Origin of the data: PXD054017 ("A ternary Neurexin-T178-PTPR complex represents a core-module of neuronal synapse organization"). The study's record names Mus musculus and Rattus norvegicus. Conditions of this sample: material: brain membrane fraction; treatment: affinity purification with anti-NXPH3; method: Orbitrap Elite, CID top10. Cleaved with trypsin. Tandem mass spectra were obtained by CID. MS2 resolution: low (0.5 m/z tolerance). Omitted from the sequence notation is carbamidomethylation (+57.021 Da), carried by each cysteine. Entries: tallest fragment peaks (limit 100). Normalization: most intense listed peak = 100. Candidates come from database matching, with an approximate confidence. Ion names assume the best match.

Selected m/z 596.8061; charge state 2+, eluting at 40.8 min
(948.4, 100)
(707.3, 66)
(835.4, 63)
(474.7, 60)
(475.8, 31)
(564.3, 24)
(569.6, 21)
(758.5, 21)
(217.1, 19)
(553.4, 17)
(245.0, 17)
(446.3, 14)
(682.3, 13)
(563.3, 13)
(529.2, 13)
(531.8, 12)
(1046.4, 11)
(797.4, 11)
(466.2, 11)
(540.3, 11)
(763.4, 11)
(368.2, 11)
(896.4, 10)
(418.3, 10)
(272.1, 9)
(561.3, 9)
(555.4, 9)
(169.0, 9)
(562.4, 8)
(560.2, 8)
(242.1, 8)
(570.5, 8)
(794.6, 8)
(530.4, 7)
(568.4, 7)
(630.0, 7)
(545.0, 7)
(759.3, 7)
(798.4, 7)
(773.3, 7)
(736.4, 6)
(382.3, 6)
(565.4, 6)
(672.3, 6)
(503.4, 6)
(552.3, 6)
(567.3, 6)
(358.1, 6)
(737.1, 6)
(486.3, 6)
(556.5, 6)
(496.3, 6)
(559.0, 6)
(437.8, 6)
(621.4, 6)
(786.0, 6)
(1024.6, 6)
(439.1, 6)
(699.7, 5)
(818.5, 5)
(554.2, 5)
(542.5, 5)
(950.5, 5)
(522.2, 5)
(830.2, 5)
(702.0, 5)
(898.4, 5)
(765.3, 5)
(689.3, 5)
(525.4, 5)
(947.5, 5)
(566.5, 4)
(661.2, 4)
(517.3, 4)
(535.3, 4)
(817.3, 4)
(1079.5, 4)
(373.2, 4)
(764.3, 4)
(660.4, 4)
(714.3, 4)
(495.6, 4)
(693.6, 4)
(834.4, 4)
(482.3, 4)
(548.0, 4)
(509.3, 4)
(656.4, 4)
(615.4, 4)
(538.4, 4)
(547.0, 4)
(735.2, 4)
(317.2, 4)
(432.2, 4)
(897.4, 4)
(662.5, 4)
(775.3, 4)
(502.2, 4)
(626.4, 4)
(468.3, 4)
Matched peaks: 317.2 y_3 +AVK; 707.3 y_6 +ECT; 835.4 y_7 +Q; 948.4 y_8 +L; 474.7 y_8^2; 1079.5 y_9 +M; 540.3 y_9^2; 245.0 b_2 +LM; 358.1 b_3 +L; 486.3 b_4 +Q; 615.4 b_5 +E; 775.3 b_6 +C; 947.5 b_8 +TA; 1046.4 b_9 +V; 560.2 y_5-18; 561.3 y_5-17; 689.3 y_6-18; 817.3 y_7-18; 468.3 b_4-18; 217.1 a_2; 418.3 y_4 or y_7^2
Likeliest peptide: LMLQECTAVK
Estimated confidence: secure, 99%
Modified residues: only the fixed ones | Precursor error: -1.3 ppm | Explained intensity: 42% | Cleavages seen: 9 of 9 | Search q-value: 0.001 | Measured neutral mass: 1191.598 Da | Order taken from the database: none